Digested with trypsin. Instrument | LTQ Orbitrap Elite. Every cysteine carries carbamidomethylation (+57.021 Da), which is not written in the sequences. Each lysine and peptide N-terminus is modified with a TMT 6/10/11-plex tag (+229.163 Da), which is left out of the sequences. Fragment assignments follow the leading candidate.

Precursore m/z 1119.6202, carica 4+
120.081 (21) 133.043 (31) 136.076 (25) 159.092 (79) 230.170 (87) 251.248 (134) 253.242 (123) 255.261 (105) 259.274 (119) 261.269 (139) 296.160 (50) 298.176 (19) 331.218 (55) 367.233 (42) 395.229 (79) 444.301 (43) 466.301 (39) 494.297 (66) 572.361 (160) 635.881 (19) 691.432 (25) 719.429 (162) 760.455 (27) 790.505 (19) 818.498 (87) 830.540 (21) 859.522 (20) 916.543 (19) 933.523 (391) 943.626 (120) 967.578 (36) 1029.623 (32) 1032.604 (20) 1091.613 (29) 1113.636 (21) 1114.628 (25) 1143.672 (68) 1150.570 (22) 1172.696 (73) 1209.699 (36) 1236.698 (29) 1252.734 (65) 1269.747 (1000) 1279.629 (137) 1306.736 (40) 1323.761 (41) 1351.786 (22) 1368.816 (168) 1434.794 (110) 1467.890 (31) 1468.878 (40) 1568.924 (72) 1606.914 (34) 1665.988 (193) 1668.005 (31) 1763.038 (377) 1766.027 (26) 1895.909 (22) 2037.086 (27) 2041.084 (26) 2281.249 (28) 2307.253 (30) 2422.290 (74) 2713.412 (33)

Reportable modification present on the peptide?
No reportable modification.

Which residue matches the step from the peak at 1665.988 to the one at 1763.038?
The spacing comes out at 97.050. That corresponds to proline (P), residue mass 97.053.

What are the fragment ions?
y5 at 830.54 | y6 +L at 943.63 | y9 +GGD at 1172.70 | y10 +P at 1269.75 | y11 +V at 1368.82 | y12 +V at 1467.89 | y13 +T at 1568.92 | y14 +P at 1665.99 | y15 +P at 1763.04 | b1 +T at 331.22 | b2 +I at 444.30 | b3 +Q at 572.36 | b4 +F at 719.43 | b5 +V at 818.50 | b6 +D at 933.52 | b8 +WC at 1279.63 | b17 at 2422.29 | b19 +YQ at 2713.41 | y11-NH3 at 1351.79 | a4 at 691.43 | a5 at 790.51 | int(PPT) at 296.16 | int(PTV) at 298.18 | int(PPTV) at 395.23 | int(PPTVV) at 494.30 | int(PTGFK) at 760.46 | int(PTGFKV) at 859.52 | immonium F at 120.08 | immonium C(cam) at 133.04 | immonium Y at 136.08 | immonium W at 159.09 | intact tag at 230.17

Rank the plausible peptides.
{"TIQFVDWCPTGFKVGINYQPPTVVPGGDLAKVQR": "99%"}